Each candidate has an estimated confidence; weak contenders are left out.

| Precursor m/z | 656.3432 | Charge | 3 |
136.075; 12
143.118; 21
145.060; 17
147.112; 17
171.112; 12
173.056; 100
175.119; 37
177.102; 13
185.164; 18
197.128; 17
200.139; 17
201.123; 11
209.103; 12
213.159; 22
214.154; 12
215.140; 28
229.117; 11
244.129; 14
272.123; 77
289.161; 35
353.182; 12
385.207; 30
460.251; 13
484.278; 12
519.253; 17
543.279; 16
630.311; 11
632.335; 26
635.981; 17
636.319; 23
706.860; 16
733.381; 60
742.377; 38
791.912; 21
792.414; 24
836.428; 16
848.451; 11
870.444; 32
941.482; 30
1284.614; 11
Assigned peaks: {"y1 +R": 175.119, "y2 +N": 289.161, "y4 +TE": 519.253, "y5 +L": 632.335, "y6 +T": 733.381, "y7 +H": 870.444, "y8 +A": 941.482, "y11 +DEV": 1284.614, "y12²⁺ +K": 706.860, "y13²⁺ +A": 742.377, "y14²⁺ +V": 791.912, "y15²⁺ +I": 848.451, "b1 +(+43.01)-E": 173.056, "b2 +V": 272.123, "b3 +I": 385.207, "b4 +V": 484.278, "a1": 145.060, "a2": 244.129, "int VA-CO": 143.118, "int VA": 171.112, "int VI-CO": 185.164, "int TL-H2O": 197.128, "int AK": 200.139, "int EV-CO": 201.123, "int AH": 209.103, "int VI": 213.159, "int TL": 215.140, "int EV": 229.117, "y14²⁺ iso1": 792.414}
First choice: (+43.01)-EVIVAKDEVAHTLTENR, 99%
Error: -2.1 ppm
Explained intensity: 83%
Bonds covered: 13 of 16
Organism: Homo sapiens
Precursor neutral mass: 1966.008 Da
Order not fixed by the main ion series: D7-V9, T14-E15

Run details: The sample originates from Homo sapiens. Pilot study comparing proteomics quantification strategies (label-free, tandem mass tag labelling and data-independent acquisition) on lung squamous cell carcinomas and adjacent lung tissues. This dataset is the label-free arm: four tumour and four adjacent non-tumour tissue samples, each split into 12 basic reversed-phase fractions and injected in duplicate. Conditions of this sample: material: lung tissue; clinical group: lung squamous cell carcinoma tumor; method: label-free LC-MS/MS, Q Exactive, basic reversed-phase fractionation; fraction: bRPLC fraction 07. Proteins were subjected to digestion with trypsin. Fragmentation mode: HCD.